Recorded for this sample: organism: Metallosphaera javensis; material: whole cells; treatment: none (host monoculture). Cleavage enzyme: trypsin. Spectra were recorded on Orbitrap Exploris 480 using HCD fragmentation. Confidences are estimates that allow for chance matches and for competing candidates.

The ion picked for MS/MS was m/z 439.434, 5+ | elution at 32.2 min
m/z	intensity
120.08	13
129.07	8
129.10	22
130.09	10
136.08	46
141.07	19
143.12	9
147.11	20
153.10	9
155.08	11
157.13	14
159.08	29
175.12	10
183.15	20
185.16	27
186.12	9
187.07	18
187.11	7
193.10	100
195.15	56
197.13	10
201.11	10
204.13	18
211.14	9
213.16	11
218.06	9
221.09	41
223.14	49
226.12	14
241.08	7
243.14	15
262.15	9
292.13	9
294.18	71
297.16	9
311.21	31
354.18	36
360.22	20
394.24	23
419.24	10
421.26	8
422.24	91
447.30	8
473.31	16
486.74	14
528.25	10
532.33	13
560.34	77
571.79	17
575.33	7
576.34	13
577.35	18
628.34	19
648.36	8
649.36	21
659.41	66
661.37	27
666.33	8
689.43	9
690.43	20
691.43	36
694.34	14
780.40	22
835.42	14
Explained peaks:
175.12 y(1) +R
262.15 y(2) +S
528.25 y(4) +HE
835.42 y(7) +GHI
486.74 y(8)²⁺ +H
571.79 y(10)²⁺ +GL
628.34 y(11)²⁺ +L
213.16 b(2) +VI
195.15 b(2)-H2O
185.16 a(2)
Match: VIEEEQPLLGLHGHIHESR [strong]
PTMs: none | Formula: C96H153N29O30 | Calculated mass: 2192.1338 Da